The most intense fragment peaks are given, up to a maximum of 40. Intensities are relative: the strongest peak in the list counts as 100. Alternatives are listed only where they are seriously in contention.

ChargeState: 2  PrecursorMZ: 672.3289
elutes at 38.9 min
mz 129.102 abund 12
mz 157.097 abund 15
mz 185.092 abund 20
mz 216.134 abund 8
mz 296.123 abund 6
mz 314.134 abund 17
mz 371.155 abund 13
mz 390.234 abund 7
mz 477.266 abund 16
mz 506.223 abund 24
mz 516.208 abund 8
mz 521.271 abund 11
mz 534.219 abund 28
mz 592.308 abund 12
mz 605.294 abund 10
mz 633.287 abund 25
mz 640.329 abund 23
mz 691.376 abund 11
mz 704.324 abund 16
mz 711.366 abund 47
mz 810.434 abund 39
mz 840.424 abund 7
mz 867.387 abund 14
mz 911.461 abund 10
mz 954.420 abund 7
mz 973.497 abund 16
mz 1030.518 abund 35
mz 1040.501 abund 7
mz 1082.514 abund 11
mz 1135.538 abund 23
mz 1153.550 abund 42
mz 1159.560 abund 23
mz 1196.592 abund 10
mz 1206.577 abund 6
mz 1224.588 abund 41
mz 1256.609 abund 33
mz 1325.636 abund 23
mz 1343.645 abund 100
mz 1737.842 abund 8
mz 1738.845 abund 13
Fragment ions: 1343.65 prec, 711.37 y(7), 1153.55 b(11), 1224.59 b(12), 810.43 y(8), 1030.52 y(10), 1256.61 y(12), 534.22 b(5), 633.29 b(6), 506.22 a(5), 1135.54 b(11)-H2O, 640.33 y(6), 1159.56 y(11), 185.09 b(2), 314.13 b(3), 477.27 y(5), 973.50 y(9), 704.32 b(7), 157.10 a(2), 867.39 b(8), 371.16 b(4), 1082.51 b(10), 1196.59 a(12), 605.29 a(6), 516.21 b(5)-H2O, 216.13 int SK, 390.23 y(4), 954.42 b(9), 296.12 b(3)-H2O, 1206.58 b(12)-H2O
ID: SPEGYVAYSKAAT
Estimated confidence: firm, 99%
Alternatives: -
Elemental formula: C60H90N14O21; Calculated mass: 1342.6405 Da; Precursor mass error: +2.0 ppm; Matched intensity: 86%; Bonds covered: 12 of 12; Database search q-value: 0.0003; From protein: Transferrin receptor protein 1 (TFRC, A0AAA9U1C1); Observed mass: 1342.643 Da; Stretches of unproven order: none

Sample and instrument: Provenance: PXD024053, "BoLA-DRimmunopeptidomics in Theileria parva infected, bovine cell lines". Taxonomy: Bos taurus. No protease was used to prepare these peptides.